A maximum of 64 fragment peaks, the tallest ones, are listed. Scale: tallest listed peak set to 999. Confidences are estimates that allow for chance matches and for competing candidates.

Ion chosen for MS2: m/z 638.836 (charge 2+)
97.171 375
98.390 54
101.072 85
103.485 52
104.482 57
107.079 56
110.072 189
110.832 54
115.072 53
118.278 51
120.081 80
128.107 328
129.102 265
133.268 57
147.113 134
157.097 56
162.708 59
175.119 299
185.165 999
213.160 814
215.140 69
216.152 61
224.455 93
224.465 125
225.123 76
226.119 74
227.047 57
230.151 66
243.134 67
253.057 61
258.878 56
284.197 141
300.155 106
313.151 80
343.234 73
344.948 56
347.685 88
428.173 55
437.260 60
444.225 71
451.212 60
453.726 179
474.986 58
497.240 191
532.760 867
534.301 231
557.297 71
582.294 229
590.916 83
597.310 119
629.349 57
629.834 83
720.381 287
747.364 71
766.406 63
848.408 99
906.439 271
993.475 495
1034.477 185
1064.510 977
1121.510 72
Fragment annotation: 175.119 (y1 +R), 534.301 (y5), 720.381 (y6 +W), 906.439 (y8 +GE), 453.726 (y8++), 993.475 (y9 +S), 497.240 (y9++), 1064.510 (y10 +A), 532.760 (y10++), 582.294 (y11++ +V), 213.160 (b2 +LV), 284.197 (b3 +A), 557.297 (b6 +SGE), 185.165 (a2), 629.834 (prec-H2O++)
Proposed peptides: {"LVASGEWSSGKR": "99%"}
Modifications: none | Elemental formula: C55H89N17O18 | Monoisotopic mass: 1275.6571 Da | Bonds covered: 7 of 11 | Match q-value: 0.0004 | Protein match: Integrator complex subunit 4 (IntS4, Q9W3E1) | Protein positions: 399-410 | Taxon: Drosophila melanogaster | Measured neutral mass: 1275.657 Da

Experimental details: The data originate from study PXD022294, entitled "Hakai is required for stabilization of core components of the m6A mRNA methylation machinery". This one is from Drosophila melanogaster. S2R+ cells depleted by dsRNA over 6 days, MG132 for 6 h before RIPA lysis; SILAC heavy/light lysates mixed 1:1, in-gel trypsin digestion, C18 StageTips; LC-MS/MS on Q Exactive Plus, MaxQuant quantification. Recorded for this sample: strain: S2R+; material: cells; genotype: control knockdown (lacZ dsRNA). The proteins underwent trypsin digestion. The mass spectrometer used was Q Exactive Plus, with HCD as the fragmentation method.